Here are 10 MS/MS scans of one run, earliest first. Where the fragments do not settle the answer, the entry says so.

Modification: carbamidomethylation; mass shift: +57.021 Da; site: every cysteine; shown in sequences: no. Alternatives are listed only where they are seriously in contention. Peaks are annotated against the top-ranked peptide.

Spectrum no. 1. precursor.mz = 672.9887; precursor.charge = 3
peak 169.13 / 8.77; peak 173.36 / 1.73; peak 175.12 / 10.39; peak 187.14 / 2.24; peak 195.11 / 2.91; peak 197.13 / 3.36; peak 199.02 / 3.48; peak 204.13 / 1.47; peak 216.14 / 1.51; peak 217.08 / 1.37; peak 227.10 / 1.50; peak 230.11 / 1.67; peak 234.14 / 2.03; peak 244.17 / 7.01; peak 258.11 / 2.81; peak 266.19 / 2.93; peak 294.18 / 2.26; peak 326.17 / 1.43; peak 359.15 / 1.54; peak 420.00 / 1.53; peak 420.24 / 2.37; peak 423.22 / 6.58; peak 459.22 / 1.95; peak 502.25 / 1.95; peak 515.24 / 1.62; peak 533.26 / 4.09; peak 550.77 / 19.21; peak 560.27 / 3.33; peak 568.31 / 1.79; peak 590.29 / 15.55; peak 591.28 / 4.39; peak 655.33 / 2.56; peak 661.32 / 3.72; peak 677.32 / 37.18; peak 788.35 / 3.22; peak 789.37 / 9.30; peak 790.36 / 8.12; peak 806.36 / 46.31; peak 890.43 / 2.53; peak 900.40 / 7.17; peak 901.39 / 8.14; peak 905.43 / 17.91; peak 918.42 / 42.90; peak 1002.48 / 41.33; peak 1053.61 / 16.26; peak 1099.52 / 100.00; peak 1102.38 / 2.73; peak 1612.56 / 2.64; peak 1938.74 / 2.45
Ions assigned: 175.12: y(1); 195.11: y(3)++; 197.13: int PV; 216.14: b(2); 217.08: int DT; 227.10: int EP; 230.11: b(4)++; 258.11: int QE; 294.18: int PPV; 326.17: int PVE; 359.15: int TQE; 423.22: int EPPV; 459.22: b(4); 533.26: y(5); 560.27: b(5); 590.29: y(6); 661.32: b(6); 677.32: y(7); 788.35: y(8)-H2O; 789.37: b(7); 806.36: y(8); 900.40: b(8)-H2O; 901.39: b(8)-NH3; 905.43: y(9); 918.42: b(8); 1002.48: y(10); 1099.52: y(11)
Sequence: KSQDTTQEPPVESGGSVDR
Reliability: 0.99

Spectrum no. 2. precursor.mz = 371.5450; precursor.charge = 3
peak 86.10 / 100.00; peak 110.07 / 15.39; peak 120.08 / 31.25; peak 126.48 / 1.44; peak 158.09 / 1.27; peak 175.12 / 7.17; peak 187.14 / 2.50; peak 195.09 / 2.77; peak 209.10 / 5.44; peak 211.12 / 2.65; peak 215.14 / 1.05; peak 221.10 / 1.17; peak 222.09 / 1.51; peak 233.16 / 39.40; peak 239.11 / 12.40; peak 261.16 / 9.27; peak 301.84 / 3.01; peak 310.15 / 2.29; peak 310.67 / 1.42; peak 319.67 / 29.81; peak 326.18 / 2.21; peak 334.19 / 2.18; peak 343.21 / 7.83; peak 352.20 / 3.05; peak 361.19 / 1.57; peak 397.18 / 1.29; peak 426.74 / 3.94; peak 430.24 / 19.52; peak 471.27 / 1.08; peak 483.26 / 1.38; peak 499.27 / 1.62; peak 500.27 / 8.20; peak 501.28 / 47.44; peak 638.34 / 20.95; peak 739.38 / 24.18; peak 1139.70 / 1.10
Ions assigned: 86.10: imm L/I; 110.07: imm H; 120.08: imm F; 158.09: y(1)-NH3; 175.12: y(1); 187.14: int IT-CO; 209.10: int HA; 211.12: int TH-CO; 215.14: int IT; 221.10: int TH-H2O; 233.16: a(2); 239.11: int TH; 261.16: b(2); 310.15: int THA; 310.67: y(6)-H2O++; 319.67: y(6)++; 326.18: y(3)-NH3; 334.19: int ITH-H2O; 343.21: y(3); 352.20: int ITH; 361.19: y(7)-H2O++; 397.18: int THAS; 426.74: y(8)++; 430.24: y(4); 483.26: y(5)-H2O; 499.27: int FITH; 500.27: y(9)++; 501.28: y(5); 638.34: y(6); 739.38: y(7)
Sequence: IFITHASPAR
Reliability: 0.99

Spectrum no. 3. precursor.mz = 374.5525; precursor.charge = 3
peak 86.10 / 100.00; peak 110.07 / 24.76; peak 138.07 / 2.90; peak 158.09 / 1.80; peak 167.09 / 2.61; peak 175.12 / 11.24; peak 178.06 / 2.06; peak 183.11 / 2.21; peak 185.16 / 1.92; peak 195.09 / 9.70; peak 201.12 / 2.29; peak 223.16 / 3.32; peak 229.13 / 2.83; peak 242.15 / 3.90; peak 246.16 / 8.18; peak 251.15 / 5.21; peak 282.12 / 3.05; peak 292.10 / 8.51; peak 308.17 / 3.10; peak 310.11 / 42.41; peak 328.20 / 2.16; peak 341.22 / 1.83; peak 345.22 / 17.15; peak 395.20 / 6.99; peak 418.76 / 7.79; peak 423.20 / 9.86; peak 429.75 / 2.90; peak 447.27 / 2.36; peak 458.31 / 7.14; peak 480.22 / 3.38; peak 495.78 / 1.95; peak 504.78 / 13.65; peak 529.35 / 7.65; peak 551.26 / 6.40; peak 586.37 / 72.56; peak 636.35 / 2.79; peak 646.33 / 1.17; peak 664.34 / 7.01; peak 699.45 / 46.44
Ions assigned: 86.10: imm L/I; 110.07: imm H; 158.09: y(1)-NH3; 167.09: int GH-CO; 175.12: y(1); 195.09: int GH; 201.12: a(2); 223.16: int HL-CO; 229.13: y(2)-NH3; 242.15: int LGA; 246.16: y(2); 251.15: int HL; 308.17: int GHL; 310.11: int DGH; 328.20: y(3)-NH3; 341.22: int GAIV; 345.22: y(3); 395.20: a(4); 418.76: y(8)++; 423.20: b(4); 447.27: y(9)++; 458.31: y(4); 495.78: y(10)-H2O++; 504.78: y(10)++; 529.35: y(5); 586.37: y(6); 636.35: a(7); 646.33: b(7)-H2O; 664.34: b(7); 699.45: y(7)
Sequence: IDGHLGAIVAR
Reliability: 0.99

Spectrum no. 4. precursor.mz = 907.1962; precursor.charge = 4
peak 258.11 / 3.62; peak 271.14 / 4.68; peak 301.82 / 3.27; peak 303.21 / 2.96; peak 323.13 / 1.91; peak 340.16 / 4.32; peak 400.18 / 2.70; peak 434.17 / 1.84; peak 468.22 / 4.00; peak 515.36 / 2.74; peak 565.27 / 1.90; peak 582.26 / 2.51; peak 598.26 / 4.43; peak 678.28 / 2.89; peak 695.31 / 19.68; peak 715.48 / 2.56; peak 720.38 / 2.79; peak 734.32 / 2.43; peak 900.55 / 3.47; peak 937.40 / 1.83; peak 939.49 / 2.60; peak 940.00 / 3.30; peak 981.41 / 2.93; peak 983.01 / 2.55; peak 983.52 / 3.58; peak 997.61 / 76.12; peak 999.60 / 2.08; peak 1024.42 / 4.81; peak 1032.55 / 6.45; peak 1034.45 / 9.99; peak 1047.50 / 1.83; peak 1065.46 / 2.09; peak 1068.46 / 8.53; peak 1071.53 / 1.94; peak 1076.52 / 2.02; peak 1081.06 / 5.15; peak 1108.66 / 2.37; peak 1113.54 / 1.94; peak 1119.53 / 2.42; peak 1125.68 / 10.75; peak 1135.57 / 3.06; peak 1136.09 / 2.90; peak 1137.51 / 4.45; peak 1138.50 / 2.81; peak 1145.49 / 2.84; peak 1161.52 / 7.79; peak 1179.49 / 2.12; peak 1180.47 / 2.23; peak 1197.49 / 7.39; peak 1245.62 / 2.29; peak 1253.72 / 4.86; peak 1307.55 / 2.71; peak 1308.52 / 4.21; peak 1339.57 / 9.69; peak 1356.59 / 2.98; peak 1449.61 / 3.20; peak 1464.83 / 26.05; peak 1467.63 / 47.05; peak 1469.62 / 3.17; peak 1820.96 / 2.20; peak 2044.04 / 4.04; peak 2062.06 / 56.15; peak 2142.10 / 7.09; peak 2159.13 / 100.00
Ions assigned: 258.11: int QE; 271.14: b(3); 303.21: y(2); 340.16: int PNQ; 400.18: b(4); 468.22: int PNQQ; 515.36: y(4); 565.27: int PNQQP; 715.48: y(6); 720.38: y(22)+++; 734.32: b(14)++; 900.55: y(8); 939.49: y(19)++; 983.01: y(20)++; 997.61: y(9); 1024.42: b(10); 1108.66: y(10)-NH3; 1125.68: y(10); 1135.57: y(23)-NH3++; 1137.51: b(11); 1253.72: y(11); 1339.57: b(13); 1449.61: b(14)-H2O; 1464.83: y(13); 1467.63: b(14); 1820.96: y(18); 2044.04: y(21)-H2O; 2062.06: y(21); 2142.10: y(22)-NH3; 2159.13: y(22)
Sequence: AAQESGEVDHISDQPPSGGGGANPNQQPGQSILVKR
Reliability: 0.99

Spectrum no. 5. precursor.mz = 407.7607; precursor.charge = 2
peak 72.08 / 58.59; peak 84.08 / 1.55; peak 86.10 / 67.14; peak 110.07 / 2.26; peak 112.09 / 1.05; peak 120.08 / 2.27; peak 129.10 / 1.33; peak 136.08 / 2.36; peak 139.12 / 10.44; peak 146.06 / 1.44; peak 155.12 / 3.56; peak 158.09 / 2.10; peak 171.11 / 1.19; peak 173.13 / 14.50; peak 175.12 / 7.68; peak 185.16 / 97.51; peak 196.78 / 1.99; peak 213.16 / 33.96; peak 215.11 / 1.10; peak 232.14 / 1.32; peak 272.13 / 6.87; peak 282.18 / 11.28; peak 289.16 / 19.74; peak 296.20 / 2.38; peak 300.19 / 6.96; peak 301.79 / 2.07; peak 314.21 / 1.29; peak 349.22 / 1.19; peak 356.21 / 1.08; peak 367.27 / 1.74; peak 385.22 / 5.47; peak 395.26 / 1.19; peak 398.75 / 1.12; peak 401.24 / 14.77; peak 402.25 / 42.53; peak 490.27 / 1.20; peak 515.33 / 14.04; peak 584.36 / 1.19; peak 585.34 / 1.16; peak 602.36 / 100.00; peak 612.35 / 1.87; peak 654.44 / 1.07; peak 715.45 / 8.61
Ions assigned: 72.08: imm V; 86.10: imm L/I; 112.09: imm R-NH3; 158.09: y(1)-NH3; 171.11: int IG; 175.12: y(1); 185.16: a(2); 213.16: b(2); 215.11: y(2)-NH3; 232.14: y(2); 272.13: y(3)-NH3; 282.18: b(3)-H2O; 289.16: y(3); 296.20: int LSI-H2O; 300.19: b(3); 314.21: int LSI; 349.22: y(7)-H2O++; 385.22: y(4)-NH3; 395.26: b(4)-H2O; 398.75: prec-H2O++; 402.25: y(4); 515.33: y(5); 584.36: y(6)-H2O; 585.34: y(6)-NH3; 602.36: y(6); 715.45: y(7)
Sequence: VLSIIGGR
Reliability: 0.99

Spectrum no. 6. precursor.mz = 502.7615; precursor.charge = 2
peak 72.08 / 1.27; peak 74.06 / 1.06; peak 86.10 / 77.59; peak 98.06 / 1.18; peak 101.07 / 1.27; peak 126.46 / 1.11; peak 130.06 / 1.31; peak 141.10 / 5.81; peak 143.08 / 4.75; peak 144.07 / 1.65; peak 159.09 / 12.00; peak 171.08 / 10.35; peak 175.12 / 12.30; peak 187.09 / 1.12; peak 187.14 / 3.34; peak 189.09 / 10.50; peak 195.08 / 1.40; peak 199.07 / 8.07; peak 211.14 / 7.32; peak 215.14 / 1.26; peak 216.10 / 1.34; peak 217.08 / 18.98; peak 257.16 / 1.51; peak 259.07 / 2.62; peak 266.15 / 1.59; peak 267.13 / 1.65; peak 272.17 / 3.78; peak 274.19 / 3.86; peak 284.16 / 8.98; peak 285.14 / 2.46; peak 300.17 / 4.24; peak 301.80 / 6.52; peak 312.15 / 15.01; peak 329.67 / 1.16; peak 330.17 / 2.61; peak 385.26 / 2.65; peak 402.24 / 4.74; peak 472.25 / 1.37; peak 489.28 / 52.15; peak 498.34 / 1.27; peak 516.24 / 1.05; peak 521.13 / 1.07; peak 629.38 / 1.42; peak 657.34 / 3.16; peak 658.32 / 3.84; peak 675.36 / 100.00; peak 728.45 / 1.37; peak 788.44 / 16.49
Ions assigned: 74.06: a(1); 86.10: imm L/I; 159.09: imm W; 175.12: y(1); 189.09: a(2); 199.07: b(2)-H2O; 217.08: b(2); 272.17: int IW-CO; 300.17: int IW; 312.15: b(3)-H2O; 329.67: y(5)-NH3++; 330.17: b(3); 402.24: y(3); 472.25: y(4)-NH3; 489.28: y(4); 657.34: y(5)-H2O; 675.36: y(5); 788.44: y(6)
Sequence: TDIWSLNR
Reliability: 0.45
Competing matches: TDISWLNR, 0.25

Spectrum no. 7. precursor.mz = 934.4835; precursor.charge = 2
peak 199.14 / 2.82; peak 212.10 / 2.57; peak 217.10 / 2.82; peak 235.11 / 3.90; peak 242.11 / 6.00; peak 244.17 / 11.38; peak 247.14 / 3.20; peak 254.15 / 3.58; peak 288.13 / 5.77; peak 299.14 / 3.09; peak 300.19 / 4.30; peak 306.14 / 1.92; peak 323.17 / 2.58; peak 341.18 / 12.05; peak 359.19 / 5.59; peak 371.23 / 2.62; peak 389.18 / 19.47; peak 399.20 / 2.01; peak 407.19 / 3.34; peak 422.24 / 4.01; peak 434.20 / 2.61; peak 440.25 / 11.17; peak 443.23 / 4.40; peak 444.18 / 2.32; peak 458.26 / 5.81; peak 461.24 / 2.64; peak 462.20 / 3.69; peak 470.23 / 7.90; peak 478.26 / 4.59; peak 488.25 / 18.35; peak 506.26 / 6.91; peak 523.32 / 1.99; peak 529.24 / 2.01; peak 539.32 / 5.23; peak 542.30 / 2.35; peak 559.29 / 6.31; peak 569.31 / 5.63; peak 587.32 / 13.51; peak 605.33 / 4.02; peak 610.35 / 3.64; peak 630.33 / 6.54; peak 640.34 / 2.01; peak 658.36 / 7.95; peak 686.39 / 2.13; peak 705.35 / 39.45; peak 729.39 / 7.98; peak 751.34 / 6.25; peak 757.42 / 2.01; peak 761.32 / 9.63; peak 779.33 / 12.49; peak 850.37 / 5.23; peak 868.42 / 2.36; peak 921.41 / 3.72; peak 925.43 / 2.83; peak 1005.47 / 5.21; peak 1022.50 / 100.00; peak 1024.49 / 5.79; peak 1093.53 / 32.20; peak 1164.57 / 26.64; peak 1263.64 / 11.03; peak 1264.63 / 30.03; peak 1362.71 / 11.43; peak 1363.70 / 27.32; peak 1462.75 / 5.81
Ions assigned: 199.14: int VV; 212.10: int PN; 217.10: b(2)-H2O; 235.11: b(2); 244.17: y(2); 288.13: b(3)-H2O; 299.14: int PNS; 300.19: int TVV; 306.14: b(3); 359.19: int SATV; 371.23: int ATVV; 389.18: b(4)-H2O; 407.19: b(4); 462.20: int YPNS; 478.26: a(5); 488.25: b(5)-H2O; 506.26: b(5); 529.24: int PGYPN; 587.32: b(6)-H2O; 605.33: b(6); 686.39: b(7)-H2O; 705.35: y(6); 757.42: b(8)-H2O; 868.42: y(7); 925.43: y(8); 1005.47: y(9)-NH3; 1022.50: y(9); 1093.53: y(10); 1164.57: y(11); 1263.64: y(12); 1362.71: y(13)
Sequence: FSATVVVAAPGYPNSYPK
Reliability: 0.99

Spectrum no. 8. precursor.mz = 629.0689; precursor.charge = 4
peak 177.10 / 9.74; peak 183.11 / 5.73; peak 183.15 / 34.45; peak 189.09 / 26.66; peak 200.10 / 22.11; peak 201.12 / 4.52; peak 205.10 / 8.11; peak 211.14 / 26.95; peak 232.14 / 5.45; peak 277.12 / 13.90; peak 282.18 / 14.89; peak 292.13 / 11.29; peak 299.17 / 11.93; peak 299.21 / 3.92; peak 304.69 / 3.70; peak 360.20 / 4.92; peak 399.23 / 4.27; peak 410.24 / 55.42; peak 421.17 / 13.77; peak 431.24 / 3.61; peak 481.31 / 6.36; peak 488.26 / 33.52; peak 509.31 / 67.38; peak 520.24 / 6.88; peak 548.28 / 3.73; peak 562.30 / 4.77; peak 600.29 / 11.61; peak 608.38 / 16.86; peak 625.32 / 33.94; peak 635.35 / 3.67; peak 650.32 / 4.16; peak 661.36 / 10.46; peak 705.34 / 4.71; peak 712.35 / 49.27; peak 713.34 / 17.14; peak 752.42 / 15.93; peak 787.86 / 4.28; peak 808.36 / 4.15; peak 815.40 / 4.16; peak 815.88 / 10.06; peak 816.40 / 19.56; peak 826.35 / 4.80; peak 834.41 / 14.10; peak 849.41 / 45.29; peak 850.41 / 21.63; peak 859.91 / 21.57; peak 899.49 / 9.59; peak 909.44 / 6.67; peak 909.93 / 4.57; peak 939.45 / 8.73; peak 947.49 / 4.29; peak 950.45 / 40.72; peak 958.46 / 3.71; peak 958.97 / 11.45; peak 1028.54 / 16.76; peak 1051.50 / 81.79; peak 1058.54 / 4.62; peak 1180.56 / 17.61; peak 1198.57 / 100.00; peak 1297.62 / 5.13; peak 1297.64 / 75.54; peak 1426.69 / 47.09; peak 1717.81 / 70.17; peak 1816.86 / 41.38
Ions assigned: 177.10: int GF-CO; 183.15: int PL-CO; 189.09: b(2); 200.10: int AQ; 205.10: int GF; 211.14: int PL; 232.14: y(2); 277.12: int FE; 282.18: int PLA; 292.13: int SGF; 299.17: int AQV; 360.20: y(3); 399.23: b(4); 410.24: int PLAQ; 421.17: int SGFE; 431.24: y(4); 488.26: y(5); 509.31: int PLAQV; 625.32: y(6); 705.34: y(13)-NH3++; 712.35: y(7); 815.88: y(15)++; 849.41: y(8); 850.41: y(16)-H2O++; 950.45: y(9); 958.46: y(18)++; 1051.50: y(10); 1180.56: y(11)-H2O; 1198.57: y(11); 1297.64: y(12); 1426.69: y(13); 1717.81: y(16); 1816.86: y(17)
Sequence: STPLAQVVSGFEVFTTHSHGAQGR
Reliability: 0.99

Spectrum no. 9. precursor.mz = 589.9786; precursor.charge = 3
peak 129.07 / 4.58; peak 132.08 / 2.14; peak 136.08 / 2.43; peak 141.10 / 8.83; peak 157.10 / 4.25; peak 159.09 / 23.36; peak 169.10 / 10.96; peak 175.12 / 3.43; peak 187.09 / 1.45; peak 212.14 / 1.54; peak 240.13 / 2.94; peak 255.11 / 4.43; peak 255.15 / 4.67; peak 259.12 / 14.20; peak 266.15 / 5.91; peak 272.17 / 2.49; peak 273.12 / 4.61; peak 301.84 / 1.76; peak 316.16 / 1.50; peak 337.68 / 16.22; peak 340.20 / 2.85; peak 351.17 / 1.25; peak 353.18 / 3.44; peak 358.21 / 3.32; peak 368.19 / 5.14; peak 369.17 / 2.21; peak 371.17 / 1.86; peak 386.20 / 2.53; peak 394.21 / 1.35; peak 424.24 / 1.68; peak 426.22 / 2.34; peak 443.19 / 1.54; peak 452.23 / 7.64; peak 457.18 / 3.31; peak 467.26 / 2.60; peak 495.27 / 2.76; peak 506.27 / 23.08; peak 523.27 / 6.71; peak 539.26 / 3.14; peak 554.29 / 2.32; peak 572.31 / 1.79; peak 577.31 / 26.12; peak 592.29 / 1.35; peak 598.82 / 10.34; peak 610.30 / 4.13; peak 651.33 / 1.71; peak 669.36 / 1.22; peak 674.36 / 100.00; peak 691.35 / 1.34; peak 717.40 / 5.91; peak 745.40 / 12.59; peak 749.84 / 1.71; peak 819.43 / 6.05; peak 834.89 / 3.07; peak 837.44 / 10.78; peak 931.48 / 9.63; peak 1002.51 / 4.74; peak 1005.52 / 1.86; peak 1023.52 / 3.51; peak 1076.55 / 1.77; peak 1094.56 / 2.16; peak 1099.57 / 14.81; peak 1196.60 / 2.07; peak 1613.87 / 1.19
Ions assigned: 129.07: b(2); 141.10: int PA-CO; 159.09: imm W; 169.10: int PA; 175.12: y(1); 240.13: int APA; 255.11: b(4)-H2O; 255.15: y(2)-NH3; 266.15: int PPA; 272.17: y(2); 273.12: b(4); 316.16: int PAF; 337.68: y(6)++; 353.18: int SPPA; 358.21: a(5); 368.19: b(5)-H2O; 386.20: b(5); 452.23: int PPAW; 467.26: b(6)-H2O; 506.27: y(4); 523.27: int PPAWA; 554.29: b(7)-H2O; 572.31: b(7); 577.31: y(5); 598.82: y(11)++; 669.36: b(8); 674.36: y(6); 745.40: y(7); 819.43: b(10)-H2O; 837.44: b(10); 931.48: y(8); 1002.51: y(9); 1005.52: b(11)-H2O; 1023.52: b(11); 1076.55: b(12)-H2O; 1094.56: b(12); 1099.57: y(10)
Sequence: GAGSIVSPPAWAPAFSPR
Reliability: 0.99

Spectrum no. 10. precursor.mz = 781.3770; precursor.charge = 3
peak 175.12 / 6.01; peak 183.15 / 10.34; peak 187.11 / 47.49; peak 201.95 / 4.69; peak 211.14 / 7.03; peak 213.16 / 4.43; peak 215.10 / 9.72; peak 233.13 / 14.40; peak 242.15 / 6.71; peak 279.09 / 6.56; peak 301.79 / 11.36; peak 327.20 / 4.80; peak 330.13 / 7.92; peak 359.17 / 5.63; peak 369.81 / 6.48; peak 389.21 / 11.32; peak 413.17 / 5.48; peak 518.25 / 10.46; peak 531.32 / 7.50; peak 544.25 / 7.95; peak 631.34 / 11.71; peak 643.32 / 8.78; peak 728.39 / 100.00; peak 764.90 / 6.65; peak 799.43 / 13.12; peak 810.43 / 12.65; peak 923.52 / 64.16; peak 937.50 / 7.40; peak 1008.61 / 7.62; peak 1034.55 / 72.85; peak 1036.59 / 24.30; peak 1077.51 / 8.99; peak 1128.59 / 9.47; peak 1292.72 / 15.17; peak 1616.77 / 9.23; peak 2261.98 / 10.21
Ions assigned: 183.15: int PI-CO; 187.11: a(2); 211.14: int PI; 213.16: int LV; 215.10: b(2); 279.09: int YD; 330.13: b(3); 389.21: y(3); 413.17: b(4)-H2O; 518.25: y(4); 544.25: b(5); 631.34: y(5); 728.39: y(6); 799.43: y(7); 1077.51: y(9)
Sequence: DVDTLVNMLTYDYAPIENQK
Reliability: 0.90

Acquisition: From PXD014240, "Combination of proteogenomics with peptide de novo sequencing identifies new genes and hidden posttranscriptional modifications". Organism(s): Sordaria macrospora. Sample conditions: strain: R19027 (wild type); genotype: wild type; genome: PRJNA391581; material: mycelium; time: 7 days; medium: BMM liquid medium; method: trypsin digestion, pH 8. Digestion protease: trypsin.